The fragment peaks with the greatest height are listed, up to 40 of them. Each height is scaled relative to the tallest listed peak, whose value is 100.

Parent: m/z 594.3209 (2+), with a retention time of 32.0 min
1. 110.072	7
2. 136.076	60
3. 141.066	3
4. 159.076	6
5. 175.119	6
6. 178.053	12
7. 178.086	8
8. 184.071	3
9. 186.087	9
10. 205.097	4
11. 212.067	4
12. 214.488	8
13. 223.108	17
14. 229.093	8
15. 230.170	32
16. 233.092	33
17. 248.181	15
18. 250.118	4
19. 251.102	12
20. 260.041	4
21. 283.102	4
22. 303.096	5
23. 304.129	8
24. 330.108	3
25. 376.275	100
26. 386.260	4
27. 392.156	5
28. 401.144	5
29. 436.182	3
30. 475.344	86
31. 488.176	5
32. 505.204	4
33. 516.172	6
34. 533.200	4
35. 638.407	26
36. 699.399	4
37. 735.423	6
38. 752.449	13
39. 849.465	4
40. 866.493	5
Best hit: YSANNYVK[+229.1629]
How sure: probable, 90%
Formula: C51[13C]4H83N12[15N]O16
Precursor error: +7.3 ppm
Intensity explained: 79%
What each peak is: y(1) (376.28); y(2) (475.34); Imm-Y (136.08); b(2)-H2O (233.09); cleaved tag (230.17); y(3) (638.41); a(2) (223.11); y(4) (752.45); b(2) (251.10); int(AN) (186.09); int(NN) (229.09); b(3)-H2O (304.13); y(4)-NH3 (735.42); int(SA) (159.08); y(5) (866.49); int(NNY) (392.16); y(5)-NH3 (849.47); b(5)-NH3 (533.20); int(SA-H2O) (141.07); b(4) (436.18)

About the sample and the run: Digest: trypsin.